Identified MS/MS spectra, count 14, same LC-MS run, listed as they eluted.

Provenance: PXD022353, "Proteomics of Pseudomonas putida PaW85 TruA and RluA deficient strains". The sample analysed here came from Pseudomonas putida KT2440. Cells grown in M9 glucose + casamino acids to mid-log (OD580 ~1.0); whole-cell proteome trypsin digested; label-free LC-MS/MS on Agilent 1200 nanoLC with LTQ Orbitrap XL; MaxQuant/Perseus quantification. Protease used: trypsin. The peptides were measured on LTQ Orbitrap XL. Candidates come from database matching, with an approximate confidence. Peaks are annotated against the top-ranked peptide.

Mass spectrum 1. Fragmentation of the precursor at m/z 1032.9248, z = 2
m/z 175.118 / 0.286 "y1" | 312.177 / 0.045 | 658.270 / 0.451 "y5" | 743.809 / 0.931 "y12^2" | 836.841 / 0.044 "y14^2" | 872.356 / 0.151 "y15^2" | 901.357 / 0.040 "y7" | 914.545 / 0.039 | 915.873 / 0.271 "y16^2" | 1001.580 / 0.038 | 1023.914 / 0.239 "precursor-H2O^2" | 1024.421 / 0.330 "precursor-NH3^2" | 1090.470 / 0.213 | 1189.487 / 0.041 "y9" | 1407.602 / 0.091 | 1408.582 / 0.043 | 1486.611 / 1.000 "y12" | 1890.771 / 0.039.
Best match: AYSAGEPEAC[Carbamidomethyl]KQDHC[Carbamidomethyl]ADR
Confidence: probable
Modified residues: carbamidomethylation on C10 and carbamidomethylation on C15
From protein: Uncharacterized protein (PP_1246, Q88NG3)
Order taken from the database: A1-Y2, G5-E6, P7-A9, C10-K11, Q12-D13, H14-D17

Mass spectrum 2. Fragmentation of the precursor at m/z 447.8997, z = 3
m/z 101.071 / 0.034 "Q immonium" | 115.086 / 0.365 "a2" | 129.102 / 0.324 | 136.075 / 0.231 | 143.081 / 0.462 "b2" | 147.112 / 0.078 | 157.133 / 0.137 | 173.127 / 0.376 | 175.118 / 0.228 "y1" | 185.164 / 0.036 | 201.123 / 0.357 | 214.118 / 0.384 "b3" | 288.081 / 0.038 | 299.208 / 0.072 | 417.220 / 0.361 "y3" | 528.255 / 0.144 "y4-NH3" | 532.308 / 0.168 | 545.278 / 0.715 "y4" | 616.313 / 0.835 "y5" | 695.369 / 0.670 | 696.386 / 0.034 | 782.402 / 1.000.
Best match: AAALNGDIAQNQR
Confidence: confident
Modified residues: none
From protein: ATP-dependent RNA helicase DeaD (deaD, Q88LR1)
Order taken from the database: L4-I8, N11-Q12

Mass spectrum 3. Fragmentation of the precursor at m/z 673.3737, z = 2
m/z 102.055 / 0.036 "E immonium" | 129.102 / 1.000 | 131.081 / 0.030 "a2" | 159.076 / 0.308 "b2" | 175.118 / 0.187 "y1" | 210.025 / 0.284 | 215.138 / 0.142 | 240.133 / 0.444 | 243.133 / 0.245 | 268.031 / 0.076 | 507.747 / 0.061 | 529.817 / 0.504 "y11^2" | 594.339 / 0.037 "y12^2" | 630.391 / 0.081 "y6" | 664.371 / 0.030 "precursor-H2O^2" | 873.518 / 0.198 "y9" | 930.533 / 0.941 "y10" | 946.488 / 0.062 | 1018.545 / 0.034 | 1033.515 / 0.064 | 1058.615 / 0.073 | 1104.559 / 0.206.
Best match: SAEKGGSVSLLAAR
Confidence: probable
Modified residues: none
From protein: Lipoprotein (PP_1238, Q88NH1)
Order taken from the database: S1-A2, G6-V8, S9-A13

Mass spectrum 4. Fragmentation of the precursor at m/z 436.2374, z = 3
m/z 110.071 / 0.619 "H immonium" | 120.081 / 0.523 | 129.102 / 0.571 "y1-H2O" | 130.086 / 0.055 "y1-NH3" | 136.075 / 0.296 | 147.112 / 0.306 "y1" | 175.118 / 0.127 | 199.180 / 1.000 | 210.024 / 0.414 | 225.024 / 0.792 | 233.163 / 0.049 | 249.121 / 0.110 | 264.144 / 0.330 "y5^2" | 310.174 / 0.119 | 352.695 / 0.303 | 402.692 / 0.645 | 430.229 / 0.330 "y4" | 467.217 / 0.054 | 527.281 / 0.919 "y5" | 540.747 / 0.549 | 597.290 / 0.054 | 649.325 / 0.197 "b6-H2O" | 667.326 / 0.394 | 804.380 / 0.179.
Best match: THEVSLLPPEGK
Confidence: probable
Modified residues: none
From protein: Uncharacterized protein (PP_3611, Q88GV6)
Order taken from the database: T1-L7, P9-G11

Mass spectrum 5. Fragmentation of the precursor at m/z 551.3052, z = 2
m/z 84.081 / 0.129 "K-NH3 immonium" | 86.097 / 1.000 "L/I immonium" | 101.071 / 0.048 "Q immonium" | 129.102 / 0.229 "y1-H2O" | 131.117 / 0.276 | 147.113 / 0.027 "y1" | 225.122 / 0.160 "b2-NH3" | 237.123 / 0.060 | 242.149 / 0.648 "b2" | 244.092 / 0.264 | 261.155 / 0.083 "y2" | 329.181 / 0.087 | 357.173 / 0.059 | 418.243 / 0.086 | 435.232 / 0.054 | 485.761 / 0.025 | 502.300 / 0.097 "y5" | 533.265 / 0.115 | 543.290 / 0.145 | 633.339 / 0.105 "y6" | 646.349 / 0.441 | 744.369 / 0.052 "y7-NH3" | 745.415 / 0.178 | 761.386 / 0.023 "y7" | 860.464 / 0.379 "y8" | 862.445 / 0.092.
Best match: IQVQMGALNK
Confidence: confident
Modified residues: none
From protein: Uncharacterized protein (PP_1835, Q88LU2)
Order taken from the database: I1-Q2, G6-L8

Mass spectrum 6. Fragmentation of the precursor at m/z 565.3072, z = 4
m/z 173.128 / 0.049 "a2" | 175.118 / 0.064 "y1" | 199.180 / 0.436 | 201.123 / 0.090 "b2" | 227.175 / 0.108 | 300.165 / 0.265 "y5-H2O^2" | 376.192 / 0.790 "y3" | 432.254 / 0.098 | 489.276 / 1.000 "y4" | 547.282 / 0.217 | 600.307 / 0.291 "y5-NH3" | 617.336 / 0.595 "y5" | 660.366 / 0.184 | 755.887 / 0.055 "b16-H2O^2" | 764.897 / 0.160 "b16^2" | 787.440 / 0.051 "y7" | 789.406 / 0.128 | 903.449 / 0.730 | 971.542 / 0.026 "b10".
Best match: LSSGLKINSAKDDAAGLQISNR
Confidence: probable
Modified residues: none
From protein: Flagellin (fliC, Q88ES5)
Order taken from the database: L1-S2, S3-A10, K11-A15, S20-N21
Another precursor seems to contribute: IINEIDGISR/2 at m/z 565.31, with b2 227.175, y4 432.254, y5 547.282, y6 660.366, y7 789.406, y8 903.449

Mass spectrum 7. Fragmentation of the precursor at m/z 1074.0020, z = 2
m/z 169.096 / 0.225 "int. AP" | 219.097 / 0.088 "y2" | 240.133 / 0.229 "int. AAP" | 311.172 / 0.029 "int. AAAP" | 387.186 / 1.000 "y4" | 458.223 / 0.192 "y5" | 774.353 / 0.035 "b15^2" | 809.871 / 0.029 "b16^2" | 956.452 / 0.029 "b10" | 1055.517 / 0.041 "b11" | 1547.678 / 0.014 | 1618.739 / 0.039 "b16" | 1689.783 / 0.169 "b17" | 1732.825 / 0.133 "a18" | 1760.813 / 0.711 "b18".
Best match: GRNNVAGGTEVYAEEAAAPAAE
Confidence: probable
Modified residues: none
From protein: Small ribosomal subunit protein uS2 (rpsB, Q88MI0)
Order taken from the database: G1-E10, Y12-E15, P19-A20, A21-E22

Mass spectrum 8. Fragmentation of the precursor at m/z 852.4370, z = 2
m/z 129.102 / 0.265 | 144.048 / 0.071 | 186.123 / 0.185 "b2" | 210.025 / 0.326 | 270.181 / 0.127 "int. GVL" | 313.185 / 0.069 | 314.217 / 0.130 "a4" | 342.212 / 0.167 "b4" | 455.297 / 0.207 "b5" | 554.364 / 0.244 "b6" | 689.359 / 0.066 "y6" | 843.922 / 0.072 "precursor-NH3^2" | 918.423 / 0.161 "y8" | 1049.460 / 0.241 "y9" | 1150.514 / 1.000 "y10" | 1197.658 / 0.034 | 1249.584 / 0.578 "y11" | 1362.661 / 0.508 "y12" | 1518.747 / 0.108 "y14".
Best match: GKGVLVTMNDEIQSGR
Confidence: probable
Modified residues: none
From protein: Glutaminase-asparaginase (ansB, Q88K39)
Order taken from the database: G1-K2, G3-V4, N9-D10, E11-R16

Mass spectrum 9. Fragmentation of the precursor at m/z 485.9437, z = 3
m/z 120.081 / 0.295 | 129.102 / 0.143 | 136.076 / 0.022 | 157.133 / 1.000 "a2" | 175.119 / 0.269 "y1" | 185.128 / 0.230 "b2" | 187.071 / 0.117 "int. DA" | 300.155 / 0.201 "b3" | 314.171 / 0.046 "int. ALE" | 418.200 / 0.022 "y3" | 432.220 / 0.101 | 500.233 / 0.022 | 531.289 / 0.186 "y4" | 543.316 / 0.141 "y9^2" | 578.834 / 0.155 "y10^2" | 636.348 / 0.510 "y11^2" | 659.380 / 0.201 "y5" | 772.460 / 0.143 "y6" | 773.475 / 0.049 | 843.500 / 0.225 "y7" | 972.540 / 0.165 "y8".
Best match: ALDALEALKLQDR
Confidence: confident
Modified residues: none
From protein: Uncharacterized protein (PP_3627, Q88GU0)
Order taken from the database: A1-L2, Q11-D12

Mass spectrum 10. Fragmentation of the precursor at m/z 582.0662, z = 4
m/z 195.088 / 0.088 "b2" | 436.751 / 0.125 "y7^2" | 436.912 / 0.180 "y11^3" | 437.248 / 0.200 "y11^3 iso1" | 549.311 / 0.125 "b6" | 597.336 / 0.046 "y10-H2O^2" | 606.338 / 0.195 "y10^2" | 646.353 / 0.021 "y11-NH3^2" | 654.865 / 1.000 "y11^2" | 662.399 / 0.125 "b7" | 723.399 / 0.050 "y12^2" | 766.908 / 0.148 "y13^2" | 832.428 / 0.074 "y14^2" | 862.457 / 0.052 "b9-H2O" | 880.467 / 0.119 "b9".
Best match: HGLAGLLMSHPPLEDRIEALR
Confidence: probable
Modified residues: none
From protein: Protease HtpX (htpX, Q88LQ8)
Order taken from the database: H1-G2, L3-L6, P12-E14, D15-R21

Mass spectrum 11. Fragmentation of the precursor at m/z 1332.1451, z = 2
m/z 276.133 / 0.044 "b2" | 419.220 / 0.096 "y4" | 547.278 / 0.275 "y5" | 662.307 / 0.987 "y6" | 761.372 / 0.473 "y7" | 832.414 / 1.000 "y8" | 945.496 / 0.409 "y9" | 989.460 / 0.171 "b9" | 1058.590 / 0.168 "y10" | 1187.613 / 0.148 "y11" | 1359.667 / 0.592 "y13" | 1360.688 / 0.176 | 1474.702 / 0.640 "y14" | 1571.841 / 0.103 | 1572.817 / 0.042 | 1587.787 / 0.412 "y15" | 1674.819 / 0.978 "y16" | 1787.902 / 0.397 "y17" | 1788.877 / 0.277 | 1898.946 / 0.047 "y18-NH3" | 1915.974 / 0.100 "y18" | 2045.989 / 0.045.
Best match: FQGGQTEQLSLDGDELLAVDQNGTK
Confidence: confident
Modified residues: none
From protein: Lipoprotein (PP_5304, Q88C79)
Order taken from the database: F1-Q2, G3-E7, G13-D14, N22-K25

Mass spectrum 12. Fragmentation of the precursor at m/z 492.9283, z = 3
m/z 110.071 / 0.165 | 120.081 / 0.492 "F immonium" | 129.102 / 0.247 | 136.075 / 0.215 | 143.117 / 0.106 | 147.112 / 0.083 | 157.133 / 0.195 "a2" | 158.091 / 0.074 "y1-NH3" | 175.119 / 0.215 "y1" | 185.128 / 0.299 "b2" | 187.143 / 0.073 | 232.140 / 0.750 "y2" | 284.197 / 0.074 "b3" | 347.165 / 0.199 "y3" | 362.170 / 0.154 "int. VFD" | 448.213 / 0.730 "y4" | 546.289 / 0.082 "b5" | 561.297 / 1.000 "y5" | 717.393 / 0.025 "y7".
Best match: LAVFDVDGVLTDGR
Confidence: confident
Modified residues: none
From protein: 3-deoxy-D-manno-octulosonate 8-phosphate phosphatase KdsC (kdsC, Q88P96)
Order taken from the database: L1-A2, F4-D5, V6-D7, G8-V9

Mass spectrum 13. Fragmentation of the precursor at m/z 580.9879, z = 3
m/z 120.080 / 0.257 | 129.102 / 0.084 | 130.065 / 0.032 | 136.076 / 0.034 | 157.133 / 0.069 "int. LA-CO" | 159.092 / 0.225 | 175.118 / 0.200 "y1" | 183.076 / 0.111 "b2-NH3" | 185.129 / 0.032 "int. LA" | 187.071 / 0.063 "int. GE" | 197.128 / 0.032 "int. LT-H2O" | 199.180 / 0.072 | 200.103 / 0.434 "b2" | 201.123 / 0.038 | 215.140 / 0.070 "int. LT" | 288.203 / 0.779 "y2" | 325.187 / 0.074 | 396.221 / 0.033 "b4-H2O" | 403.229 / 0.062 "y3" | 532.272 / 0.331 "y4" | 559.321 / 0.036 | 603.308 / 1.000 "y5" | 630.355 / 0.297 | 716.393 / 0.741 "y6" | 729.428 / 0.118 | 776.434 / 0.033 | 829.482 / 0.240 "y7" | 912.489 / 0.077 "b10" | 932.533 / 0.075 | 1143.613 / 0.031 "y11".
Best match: AQLTLAGAGELLAEDLR
Confidence: confident
Modified residues: none
From protein: tRNA modification GTPase MnmE (mnmE, P0A175)
Order taken from the database: A1-Q2, L3-A6, G7-E10

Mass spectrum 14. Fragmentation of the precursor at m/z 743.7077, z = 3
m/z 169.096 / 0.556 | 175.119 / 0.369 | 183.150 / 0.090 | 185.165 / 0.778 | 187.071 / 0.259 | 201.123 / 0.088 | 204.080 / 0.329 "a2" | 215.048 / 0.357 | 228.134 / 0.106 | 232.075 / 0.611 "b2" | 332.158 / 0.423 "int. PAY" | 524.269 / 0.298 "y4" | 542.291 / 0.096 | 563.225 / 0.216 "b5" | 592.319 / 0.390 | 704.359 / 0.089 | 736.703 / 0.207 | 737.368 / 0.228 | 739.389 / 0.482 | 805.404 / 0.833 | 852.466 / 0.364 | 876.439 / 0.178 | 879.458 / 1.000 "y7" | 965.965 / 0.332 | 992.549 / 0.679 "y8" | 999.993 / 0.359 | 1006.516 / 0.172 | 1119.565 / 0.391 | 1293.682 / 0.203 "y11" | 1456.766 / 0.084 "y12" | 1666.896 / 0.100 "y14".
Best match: AC[Carbamidomethyl]PAYPIYGMLLNQLDYVK
Confidence: probable
Modified residues: carbamidomethylation on C2
From protein: Tsi6 domain-containing protein (PP_3102, Q88I97)
Order taken from the database: A1-C2, P3-Y5, P6-I7, G9-L11, N13-L15, D16-K19